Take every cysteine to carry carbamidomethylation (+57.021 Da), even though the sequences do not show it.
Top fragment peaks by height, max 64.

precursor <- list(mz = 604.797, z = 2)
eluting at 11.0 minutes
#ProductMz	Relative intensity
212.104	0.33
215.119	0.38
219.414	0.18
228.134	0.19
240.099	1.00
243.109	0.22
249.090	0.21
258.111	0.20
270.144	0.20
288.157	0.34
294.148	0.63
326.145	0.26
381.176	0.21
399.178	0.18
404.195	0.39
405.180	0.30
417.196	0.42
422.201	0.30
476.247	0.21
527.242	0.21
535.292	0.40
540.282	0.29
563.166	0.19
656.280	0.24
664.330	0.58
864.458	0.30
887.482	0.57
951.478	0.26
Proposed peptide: EQSK[Lactyl]ELQM[Oxidation]K
Estimated confidence: likely
Fragment annotation: 294.148 (y2); 422.201 (y3); 535.292 (y4); 664.330 (y5); 864.458 (y6); 951.478 (y7); 476.247 (y7²⁺); 540.282 (y8²⁺); 258.111 (b2); 404.195 (y3-H2O); 405.180 (y3-NH3); 887.482 (y7-CH4SO); 240.099 (b2-H2O); 527.242 (b4-H2O); 656.280 (b5-H2O); 270.144 (int(SK[Lactyl]-H2O)); 288.157 (int(SK[Lactyl])); 417.196 (int(SK[Lactyl]E))

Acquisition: Species of origin: Homo sapiens. Sample conditions: strain: HepG2; material: cells; health: hepatoblastoma; genotype: SIRT1 knockout; extract: lysine lactylation peptide enrichment (pan anti-Kla). The sample was digested using trypsin. Which instrument and fragmentation? Q Exactive HF and HCD.